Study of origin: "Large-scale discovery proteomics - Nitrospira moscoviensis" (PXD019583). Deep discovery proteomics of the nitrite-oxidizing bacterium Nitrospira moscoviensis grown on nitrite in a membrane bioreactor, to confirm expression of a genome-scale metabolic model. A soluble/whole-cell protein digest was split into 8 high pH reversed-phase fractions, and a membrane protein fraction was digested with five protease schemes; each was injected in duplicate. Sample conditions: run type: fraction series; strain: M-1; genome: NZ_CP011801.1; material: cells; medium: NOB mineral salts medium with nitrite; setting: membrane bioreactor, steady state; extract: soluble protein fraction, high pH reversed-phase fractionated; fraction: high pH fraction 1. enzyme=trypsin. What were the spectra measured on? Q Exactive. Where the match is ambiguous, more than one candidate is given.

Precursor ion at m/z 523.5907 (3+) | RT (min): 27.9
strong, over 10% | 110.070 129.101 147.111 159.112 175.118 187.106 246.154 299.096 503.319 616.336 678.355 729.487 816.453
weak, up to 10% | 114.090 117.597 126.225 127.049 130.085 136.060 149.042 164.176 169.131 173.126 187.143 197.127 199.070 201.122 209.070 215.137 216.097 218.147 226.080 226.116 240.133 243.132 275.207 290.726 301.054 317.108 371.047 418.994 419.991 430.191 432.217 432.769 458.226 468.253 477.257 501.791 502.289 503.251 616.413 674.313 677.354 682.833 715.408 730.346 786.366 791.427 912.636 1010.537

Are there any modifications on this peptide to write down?
None.

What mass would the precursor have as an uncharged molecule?
Computed: 1567.750 Da. Method: (m/z − 1.00728) × 3.

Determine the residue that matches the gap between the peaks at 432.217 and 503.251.
Measured gap 71.034 versus residue mass 71.037: a match to alanine (A).

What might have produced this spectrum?
1. SVENEGHTVLAQER (99%)

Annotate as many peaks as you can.
a2 = 159.112, y1 = 175.118, y7 = 816.453, y5 = 616.336, b2 = 187.106, Imm-H = 110.070, y6 = 715.408, y4 = 503.251, b4 = 430.191, y8++ = 477.257, y8-H2O++ = 468.253, TV internal = 201.122, TV-CO internal = 173.126, y9 = 1010.537, y3 = 432.217, y12-H2O++ = 682.833

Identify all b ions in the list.
b2 and b4.

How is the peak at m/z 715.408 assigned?
The signal at m/z 715.408 corresponds to y6, namely the last 6 residues (VLAQER), charge 1+.